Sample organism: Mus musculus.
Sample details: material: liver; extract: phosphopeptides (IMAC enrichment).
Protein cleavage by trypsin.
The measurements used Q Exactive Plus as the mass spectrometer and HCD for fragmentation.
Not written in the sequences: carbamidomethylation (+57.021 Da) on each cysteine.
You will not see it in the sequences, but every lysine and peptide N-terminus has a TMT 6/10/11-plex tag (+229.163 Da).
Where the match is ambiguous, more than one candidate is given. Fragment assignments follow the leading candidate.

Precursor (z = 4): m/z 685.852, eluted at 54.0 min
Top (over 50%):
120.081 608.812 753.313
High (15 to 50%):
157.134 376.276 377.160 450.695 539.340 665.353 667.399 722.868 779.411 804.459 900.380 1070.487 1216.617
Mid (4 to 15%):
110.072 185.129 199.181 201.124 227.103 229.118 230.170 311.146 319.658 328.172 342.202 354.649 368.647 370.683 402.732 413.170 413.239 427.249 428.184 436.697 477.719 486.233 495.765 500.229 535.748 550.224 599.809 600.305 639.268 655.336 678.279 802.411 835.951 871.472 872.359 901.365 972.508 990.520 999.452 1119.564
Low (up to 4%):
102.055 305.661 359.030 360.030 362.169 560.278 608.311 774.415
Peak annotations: 376.276 y1; 539.340 y2; 667.399 y3; 804.459 y4; 402.732 y4(2+); 990.520 y6; 495.765 y6(2+); 1119.564 y7; 1216.617 y8; 608.812 y8(2+); 665.353 y9(2+); 722.868 y10(2+); 779.411 y11(2+); 835.951 y12(2+); 871.472 y13(2+); 639.268 b3; 753.313 b4; 900.380 b5; 999.452 b6; 1070.487 b7; 599.809 y8-18(2+); 600.305 y8-17(2+); 427.249 b2-98; 655.336 b4-98; 802.411 b5-98; 972.508 b7-98; 157.134 internal AI-28; 185.129 internal AI; 201.124 internal LD-28; 227.103 internal PE; 229.118 internal LD; 342.202 internal ILD; 413.170 internal PEGE; 413.239 internal AILD; 550.224 internal PEGEH; 102.055 Imm-E; 110.072 Imm-H; 120.081 Imm-F; 230.170 cleaved tag
ID: S(ph)QNNFVAILDLPEGEHQYK
How sure: firm
Other candidates: none in contention
Modified residues: phosphorylation on S1
Bond coverage: 15 of 18
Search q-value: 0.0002
From protein: 5'-AMP-activated protein kinase subunit beta-1 (Prkab1, Q9R078)
Precursor neutral mass: 2739.379 Da
Order not shown by the fragments: S1-N3, G14-E15